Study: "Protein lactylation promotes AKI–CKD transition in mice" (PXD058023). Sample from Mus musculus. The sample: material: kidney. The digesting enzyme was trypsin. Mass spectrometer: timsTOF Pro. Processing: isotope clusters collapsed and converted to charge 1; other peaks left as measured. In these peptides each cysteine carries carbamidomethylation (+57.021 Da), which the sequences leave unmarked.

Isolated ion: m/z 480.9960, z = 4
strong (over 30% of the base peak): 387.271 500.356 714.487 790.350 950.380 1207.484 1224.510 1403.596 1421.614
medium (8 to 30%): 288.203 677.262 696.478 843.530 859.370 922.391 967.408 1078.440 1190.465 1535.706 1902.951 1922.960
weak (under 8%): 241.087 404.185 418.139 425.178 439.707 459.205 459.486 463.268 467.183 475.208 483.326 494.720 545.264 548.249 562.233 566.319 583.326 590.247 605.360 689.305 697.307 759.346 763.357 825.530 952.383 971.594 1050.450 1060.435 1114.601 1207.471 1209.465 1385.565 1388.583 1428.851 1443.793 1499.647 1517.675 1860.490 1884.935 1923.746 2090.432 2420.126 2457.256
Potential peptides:
  DHHTADLCQEK(hib)LVLR - 90%
Monoisotopic mass: 1919.9523 Da
Share of listed intensity explained: 69%
Cleavages seen: 9 of 14
Protein's organism: Mus musculus
Observed mass: 1919.955 Da
Order not shown by the fragments: D1-A5, L14-R15
Assignments: 500.356 -> y4+, 1207.484 -> b10+, 714.487 -> y5+, 387.271 -> y3+, 1421.614 -> b11+, 1403.596 -> b11-H2O+, 790.350 -> b7+, 950.380 -> b8+, 1078.440 -> b9+, 843.530 -> y6+, 677.262 -> b6+, 1190.465 -> b10-NH3+, 288.203 -> y2+, 922.391 -> a8+, 1114.601 -> y8-NH3+, 825.530 -> y6-H2O+, 418.139 -> internal CQE, 1517.675 -> b12-NH3+, 1060.435 -> b9-H2O+, 545.264 -> b13+++, 483.326 -> y4-NH3+, 562.233 -> b5+, 759.346 -> b12-NH3++, 1050.450 -> a9+, 566.319 -> y8++, 971.594 -> y7+, 425.178 -> internal HTAD